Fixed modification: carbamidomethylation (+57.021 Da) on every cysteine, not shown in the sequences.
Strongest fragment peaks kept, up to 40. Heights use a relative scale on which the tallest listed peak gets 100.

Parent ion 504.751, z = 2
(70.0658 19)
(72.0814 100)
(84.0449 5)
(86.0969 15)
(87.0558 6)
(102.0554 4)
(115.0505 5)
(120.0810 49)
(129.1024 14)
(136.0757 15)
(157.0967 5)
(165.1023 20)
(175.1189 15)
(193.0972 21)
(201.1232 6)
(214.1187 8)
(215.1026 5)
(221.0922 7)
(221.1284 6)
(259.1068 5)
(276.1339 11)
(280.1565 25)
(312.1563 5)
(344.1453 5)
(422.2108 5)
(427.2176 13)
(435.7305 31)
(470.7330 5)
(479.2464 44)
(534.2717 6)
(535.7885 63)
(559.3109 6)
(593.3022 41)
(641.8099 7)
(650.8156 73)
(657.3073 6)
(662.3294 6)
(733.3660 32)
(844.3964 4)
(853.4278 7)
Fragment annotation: 175.1189: y1; 534.2717: y4; 662.3294: y5; 733.3660: y6; 276.1339: b2; 844.3964: y7-NH3; 422.2108: y7-H2O++; 259.1068: b2-NH3; 72.0814: immonium V; 84.0449: immonium E-H2O; 102.0554: immonium E; 120.0810: immonium F
Rank 1: FQAQMVER - 99%
Modifications: none; Molecular formula: C43H69N13O13S; Calculated mass: 1007.4859 Da; Bond coverage: 4 of 7; Protein match: Alanine--tRNA ligase (alaS, D8DT48); Order taken from the database: F1-Q2, M5-E7

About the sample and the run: The sample originates from Segatella baroniae B14. Experimental condition: strain: B14; material: cells; medium: M2-B. Proteolysis: trypsin. Fragmentation by HCD; spectra measured on Q Exactive HF.